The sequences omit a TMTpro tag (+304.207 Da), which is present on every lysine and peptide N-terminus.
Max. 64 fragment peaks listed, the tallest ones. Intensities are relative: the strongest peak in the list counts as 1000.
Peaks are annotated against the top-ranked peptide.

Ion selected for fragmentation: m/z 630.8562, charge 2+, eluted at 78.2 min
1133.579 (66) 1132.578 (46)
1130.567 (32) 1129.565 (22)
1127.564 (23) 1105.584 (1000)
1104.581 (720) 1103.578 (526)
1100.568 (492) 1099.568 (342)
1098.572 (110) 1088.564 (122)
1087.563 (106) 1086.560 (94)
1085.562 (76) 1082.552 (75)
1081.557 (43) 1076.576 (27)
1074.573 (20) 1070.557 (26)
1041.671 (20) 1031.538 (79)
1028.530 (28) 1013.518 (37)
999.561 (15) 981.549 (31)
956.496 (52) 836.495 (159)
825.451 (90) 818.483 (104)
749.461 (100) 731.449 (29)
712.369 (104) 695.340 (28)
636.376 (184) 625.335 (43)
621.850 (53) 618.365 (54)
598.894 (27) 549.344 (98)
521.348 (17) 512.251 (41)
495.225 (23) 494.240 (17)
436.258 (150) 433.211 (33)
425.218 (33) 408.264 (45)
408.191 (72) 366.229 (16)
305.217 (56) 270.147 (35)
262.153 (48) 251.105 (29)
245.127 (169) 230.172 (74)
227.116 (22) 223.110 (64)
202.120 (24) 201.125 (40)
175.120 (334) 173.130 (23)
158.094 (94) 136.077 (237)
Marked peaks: y(1) +R = 175.120, y(2) +S = 262.153, y(3) +Y = 425.218, y(4) +S = 512.251, y(5) +L = 625.335, y(6) +S = 712.369, y(7) +I = 825.451, b(1) +M = 436.258, b(2) +I = 549.344, b(3) +S = 636.376, b(4) +L = 749.461, b(5) +S = 836.495, b(6) +Y = 999.561, y(1)-NH3 = 158.094, y(2)-NH3 = 245.127, y(3)-NH3 = 408.191, y(4)-H2O = 494.240, y(4)-NH3 = 495.225, y(6)-NH3 = 695.340, b(3)-H2O = 618.365, b(4)-H2O = 731.449, b(5)-H2O = 818.483, b(6)-H2O = 981.549, a(1) = 408.264, a(2) = 521.348, prec-H2O^2 = 621.850, Y immonium = 136.077, cleaved tag = 305.217
Rank 1: MISLSYSR
Estimated probability: 99%
Mods: only the fixed ones
Formula: C49[13C]7H94N12[15N]2O16S
Error: +8.7 ppm
Intensity explained: 35%
Bond coverage: 7 of 7
Protein: 26S proteasome non-ATPase regulatory subunit 3 (Psmd3, P14685)
Observed mass: 1259.698 Da
Stretches of unproven order: none

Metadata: The sample material stems from Mus musculus. Conditions of this sample: run type: fraction series; material: neocortex; fraction: basic pH fraction 20. The proteins underwent trypsin digestion. Fragmentation by HCD; spectra measured on Orbitrap Exploris 480.